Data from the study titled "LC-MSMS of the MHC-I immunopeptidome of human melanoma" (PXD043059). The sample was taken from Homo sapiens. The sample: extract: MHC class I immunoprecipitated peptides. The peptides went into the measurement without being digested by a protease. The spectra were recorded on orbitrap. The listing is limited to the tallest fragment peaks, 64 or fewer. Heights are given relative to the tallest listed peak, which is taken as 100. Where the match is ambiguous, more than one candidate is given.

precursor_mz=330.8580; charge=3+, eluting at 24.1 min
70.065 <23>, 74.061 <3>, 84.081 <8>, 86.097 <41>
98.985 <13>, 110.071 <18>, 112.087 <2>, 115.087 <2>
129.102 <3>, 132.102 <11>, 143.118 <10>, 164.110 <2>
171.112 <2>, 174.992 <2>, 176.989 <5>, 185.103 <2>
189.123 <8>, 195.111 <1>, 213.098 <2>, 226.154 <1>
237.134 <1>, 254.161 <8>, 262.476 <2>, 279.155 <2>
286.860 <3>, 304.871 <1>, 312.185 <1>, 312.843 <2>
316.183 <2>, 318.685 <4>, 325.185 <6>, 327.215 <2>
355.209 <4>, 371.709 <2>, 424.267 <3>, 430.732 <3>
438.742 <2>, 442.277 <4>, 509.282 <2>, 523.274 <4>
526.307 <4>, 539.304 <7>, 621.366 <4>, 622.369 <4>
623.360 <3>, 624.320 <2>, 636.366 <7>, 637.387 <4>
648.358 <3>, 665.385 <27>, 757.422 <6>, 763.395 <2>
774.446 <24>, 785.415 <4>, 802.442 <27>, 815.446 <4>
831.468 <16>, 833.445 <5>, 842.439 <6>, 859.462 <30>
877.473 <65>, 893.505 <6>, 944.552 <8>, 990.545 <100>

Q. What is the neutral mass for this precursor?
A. The neutral mass is 989.552 Da, from (m/z − 1.00728) × 3.

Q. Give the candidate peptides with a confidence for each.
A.
  PRTPGRHGL	99%

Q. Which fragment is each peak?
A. 70.065 immonium P; 74.061 immonium T; 86.097 immonium L/I; 110.071 immonium H; 112.087 immonium R-17; 132.102 y1; 171.112 y2-18; 189.123 y2; 237.134 b2-17; 254.161 b2; 318.685 y6^2; 325.185 precursor-17^3; 327.215 a3; 355.209 b3; 438.742 y8-17^2; 509.282 b5; 539.304 y5; 637.387 a6; 648.358 b6-17; 665.385 b6; 774.446 a7; 785.415 b7-17; 802.442 b7; 831.468 a8; 842.439 b8-17; 859.462 b8; 893.505 y8

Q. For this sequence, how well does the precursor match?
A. m/z (calc) = 330.8579; error = +0.3 ppm.

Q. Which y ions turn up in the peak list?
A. y1, y2, y5, y6 and y8.

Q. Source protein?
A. FYVE, RhoGEF and PH domain-containing protein 4 (FGD4, Q96M96), residues 50 to 58.